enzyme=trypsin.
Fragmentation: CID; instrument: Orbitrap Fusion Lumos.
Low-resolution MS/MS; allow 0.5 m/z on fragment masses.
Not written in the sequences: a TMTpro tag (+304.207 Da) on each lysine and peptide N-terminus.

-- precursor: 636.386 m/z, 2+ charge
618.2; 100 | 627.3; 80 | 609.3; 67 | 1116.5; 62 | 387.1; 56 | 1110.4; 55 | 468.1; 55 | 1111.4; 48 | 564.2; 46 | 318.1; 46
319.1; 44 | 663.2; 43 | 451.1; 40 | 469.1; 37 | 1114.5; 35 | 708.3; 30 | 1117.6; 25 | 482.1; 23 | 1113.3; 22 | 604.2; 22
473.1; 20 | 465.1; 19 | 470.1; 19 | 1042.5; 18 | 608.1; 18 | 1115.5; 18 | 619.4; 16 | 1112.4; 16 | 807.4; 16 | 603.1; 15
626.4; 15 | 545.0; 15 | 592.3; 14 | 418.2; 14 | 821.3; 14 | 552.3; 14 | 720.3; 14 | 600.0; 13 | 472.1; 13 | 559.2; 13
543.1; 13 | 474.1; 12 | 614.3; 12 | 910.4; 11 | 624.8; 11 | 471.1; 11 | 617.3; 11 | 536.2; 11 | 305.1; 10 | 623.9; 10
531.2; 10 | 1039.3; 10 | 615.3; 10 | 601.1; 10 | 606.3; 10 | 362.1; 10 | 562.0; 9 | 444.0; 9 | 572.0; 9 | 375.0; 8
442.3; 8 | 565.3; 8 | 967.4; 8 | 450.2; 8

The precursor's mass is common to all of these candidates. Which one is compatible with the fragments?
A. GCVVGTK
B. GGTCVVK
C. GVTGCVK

Answer: A
Compare the matched b and y ions: 12 for A, 4 for B and 6 for C.

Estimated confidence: confident
Ion assignments: b1 362.1, y1 451.1, b2 465.1, a3 536.2, y2 552.3, b3 564.2, b3 13C 565.3, y3-NH3 592.3, y3 609.3, parent-H2O²⁺ 627.3, b4 663.2, y4 708.3, b5 720.3, y5 807.4, b6 821.3, y6 910.4